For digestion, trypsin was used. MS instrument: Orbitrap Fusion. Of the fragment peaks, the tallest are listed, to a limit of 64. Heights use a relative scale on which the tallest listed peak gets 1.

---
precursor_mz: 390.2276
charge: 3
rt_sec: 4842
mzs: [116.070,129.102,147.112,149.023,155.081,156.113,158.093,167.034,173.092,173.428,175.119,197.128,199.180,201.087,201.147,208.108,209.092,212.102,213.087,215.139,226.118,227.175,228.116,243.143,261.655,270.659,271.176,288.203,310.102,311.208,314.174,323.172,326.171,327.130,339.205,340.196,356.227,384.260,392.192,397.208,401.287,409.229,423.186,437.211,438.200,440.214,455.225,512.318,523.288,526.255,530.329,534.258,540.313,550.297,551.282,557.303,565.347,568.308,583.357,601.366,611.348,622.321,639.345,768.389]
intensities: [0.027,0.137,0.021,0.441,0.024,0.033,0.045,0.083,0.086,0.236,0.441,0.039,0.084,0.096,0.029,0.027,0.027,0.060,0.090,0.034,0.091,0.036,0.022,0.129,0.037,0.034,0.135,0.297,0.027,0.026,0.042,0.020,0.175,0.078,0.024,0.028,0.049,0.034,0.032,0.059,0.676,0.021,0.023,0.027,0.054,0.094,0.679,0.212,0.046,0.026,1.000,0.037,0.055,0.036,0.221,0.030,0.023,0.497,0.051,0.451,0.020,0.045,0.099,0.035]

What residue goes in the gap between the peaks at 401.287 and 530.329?
A residue mass of 129.043, that of glutamate (E), matches the observed gap of 129.042.

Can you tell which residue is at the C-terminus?
The residue is arginine (R).

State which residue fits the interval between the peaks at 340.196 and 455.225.
For a gap of 115.029, the match is aspartate (D), with residue mass 115.027.

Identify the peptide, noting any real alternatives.
KNPDIAELIR
Conf.: confident

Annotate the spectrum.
[(175.12, "y1"), (288.20, "y2"), (401.29, "y3"), (201.15, "y3++"), (530.33, "y4"), (601.37, "y5"), (243.14, "b2"), (340.20, "b3"), (455.23, "b4"), (228.12, "b4++"), (568.31, "b5"), (639.35, "b6"), (768.39, "b7"), (158.09, "y1-NH3"), (271.18, "y2-NH3"), (384.26, "y3-NH3"), (512.32, "y4-H2O"), (583.36, "y5-H2O"), (226.12, "b2-NH3"), (323.17, "b3-NH3"), (437.21, "b4-H2O"), (438.20, "b4-NH3"), (550.30, "b5-H2O"), (551.28, "b5-NH3"), (622.32, "b6-NH3"), (540.31, "a5"), (611.35, "a6"), (173.09, "int AE-CO"), (199.18, "int LI-CO"), (201.09, "int AE"), (212.10, "int NP"), (213.09, "int PD"), (227.18, "int LI"), (326.17, "int PDI"), (327.13, "int NPD"), (397.21, "int PDIA"), (440.21, "int NPDI")]

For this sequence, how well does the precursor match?
Expected m/z 390.2277; deviation -0.2 ppm.

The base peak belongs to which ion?
mz=530.329; ion=y4; description=the last 4 residues (ELIR), charge 1+

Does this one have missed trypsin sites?
1 missed: after K1.

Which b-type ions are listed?
b2, b3, b4, b5, b6 and b7.